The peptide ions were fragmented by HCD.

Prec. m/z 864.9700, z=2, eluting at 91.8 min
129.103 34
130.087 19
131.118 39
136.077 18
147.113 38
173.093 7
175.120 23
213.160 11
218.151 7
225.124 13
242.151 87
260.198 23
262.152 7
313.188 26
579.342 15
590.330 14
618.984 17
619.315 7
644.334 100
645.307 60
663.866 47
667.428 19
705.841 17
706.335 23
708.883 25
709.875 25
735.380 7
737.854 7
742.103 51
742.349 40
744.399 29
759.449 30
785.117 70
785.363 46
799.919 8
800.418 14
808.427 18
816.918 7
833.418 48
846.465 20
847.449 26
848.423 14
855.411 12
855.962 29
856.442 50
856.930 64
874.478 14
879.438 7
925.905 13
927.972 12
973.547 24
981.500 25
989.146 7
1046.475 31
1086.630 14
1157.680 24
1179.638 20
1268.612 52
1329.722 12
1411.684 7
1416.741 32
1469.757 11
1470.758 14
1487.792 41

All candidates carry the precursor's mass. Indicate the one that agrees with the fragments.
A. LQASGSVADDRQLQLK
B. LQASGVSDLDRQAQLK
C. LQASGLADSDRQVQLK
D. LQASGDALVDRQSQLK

D fits best. A count of matched b and y ions gives 12 for A, 12 for B, 13 for C and 18 for D.

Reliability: 99%
Fragment ions:
m/z 129.10: y1-H2O
m/z 130.09: y1-NH3
m/z 147.11: y1
m/z 225.12: b2-NH3
m/z 242.15: b2
m/z 260.20: y2
m/z 313.19: b3
m/z 579.34: y10^2+
m/z 619.32: b12-NH3^2+
m/z 708.88: y13^2+
m/z 735.38: b14^2+
m/z 744.40: y14^2+
m/z 759.45: y6
m/z 799.92: y15-NH3^2+
m/z 800.42: y15-NH3^2+ isotope
m/z 808.43: y15^2+
m/z 855.96: precursor-H2O^2+
m/z 874.48: y7
m/z 973.55: y8
m/z 1086.63: y9
m/z 1157.68: y10
m/z 1329.72: y12
m/z 1416.74: y13
m/z 1469.76: b14
m/z 1470.76: y14-NH3
m/z 1487.79: y14